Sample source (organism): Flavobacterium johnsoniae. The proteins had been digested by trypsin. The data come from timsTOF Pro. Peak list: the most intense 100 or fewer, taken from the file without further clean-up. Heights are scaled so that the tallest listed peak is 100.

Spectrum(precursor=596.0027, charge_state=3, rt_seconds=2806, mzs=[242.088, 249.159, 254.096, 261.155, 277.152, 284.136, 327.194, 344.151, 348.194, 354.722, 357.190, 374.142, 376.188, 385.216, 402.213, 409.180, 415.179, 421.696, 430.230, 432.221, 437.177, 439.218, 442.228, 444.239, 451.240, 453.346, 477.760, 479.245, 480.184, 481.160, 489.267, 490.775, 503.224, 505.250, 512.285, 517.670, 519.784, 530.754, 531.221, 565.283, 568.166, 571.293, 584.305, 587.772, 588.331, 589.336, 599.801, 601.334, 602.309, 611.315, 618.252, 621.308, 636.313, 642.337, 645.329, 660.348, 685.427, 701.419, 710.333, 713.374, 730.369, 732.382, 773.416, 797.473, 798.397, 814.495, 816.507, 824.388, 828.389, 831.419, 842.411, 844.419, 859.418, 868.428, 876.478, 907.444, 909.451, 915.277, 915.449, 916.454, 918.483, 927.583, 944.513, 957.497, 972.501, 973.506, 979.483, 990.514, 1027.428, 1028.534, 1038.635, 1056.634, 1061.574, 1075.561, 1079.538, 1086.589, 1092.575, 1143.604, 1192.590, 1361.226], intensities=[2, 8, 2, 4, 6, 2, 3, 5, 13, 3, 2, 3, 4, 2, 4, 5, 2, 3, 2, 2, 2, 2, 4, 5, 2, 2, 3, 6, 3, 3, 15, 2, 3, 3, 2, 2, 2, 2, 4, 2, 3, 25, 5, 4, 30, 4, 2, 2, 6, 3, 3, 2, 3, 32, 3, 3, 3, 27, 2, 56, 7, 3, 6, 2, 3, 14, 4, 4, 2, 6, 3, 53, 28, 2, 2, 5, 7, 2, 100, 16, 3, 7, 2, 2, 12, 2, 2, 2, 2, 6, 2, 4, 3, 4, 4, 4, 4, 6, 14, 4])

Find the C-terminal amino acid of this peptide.
Lysine, i.e. K.

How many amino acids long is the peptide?
Its length is 16 residues.

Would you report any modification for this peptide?
The answer is no.

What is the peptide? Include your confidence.
KLSDASQELLLVLDNK (confident)

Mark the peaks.
y2: 261.155
y3: 376.188
y4: 489.267
y5: 588.331
y6: 701.419
y7: 814.495
y8: 927.583
y9: 1056.634
b4: 444.239
b6: 602.309
b7: 730.369
b8: 859.418
b9: 972.501
y7-NH3: 797.473
y9-H2O: 1038.635
b6-H2O: 584.305
b8-NH3++: 421.696
a8: 831.419
int(VLDN): 442.228
y5 isotope: 589.336
b9 isotope: 973.506
Probable co-eluting peptide: YIAPSQLEDR, charge 2, m/z 596.31; its peaks: b2 277.152, b7 773.416, y7 844.419, y8 915.449, y9 1028.534